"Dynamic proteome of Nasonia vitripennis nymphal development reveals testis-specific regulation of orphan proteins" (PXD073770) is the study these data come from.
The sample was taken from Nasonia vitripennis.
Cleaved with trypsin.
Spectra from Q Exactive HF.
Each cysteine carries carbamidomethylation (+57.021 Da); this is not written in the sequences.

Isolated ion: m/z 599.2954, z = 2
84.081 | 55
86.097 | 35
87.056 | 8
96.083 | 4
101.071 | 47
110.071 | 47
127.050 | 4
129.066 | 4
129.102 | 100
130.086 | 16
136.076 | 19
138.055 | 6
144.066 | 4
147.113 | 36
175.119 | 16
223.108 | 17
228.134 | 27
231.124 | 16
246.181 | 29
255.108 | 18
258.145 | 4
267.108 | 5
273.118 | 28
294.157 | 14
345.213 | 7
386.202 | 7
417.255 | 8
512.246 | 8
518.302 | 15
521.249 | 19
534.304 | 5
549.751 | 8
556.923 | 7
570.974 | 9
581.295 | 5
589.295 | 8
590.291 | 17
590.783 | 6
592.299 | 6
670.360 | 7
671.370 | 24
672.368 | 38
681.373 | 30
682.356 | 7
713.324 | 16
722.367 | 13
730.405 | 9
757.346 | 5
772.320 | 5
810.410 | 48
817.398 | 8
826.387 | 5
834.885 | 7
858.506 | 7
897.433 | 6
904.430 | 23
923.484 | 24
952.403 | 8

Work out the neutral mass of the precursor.
Applying (m/z − 1.00728) × 2 yields 1196.576 Da.

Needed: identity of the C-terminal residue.
K, lysine.

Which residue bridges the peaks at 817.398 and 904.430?
The residue matching the gap of 87.032 is serine (S), residue mass 87.032.

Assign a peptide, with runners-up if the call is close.
VGHSDLGGNDVK
ID confidence: firm

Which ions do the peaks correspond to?
y1 (147.113), y2 (246.181), y6 (589.295), y8 (817.398), y9 (904.430), y10(2+) (521.249), b3 (294.157), b10 (952.403), y1-NH3 (130.086), y10-H2O(2+) (512.246), a2 (129.102), p-H2O(2+) (590.291), p-NH3(2+) (590.783), int(LGG) (228.134), imm(K-NH3) (84.081), imm(L/I) (86.097), imm(N) (87.056), imm(H) (110.071)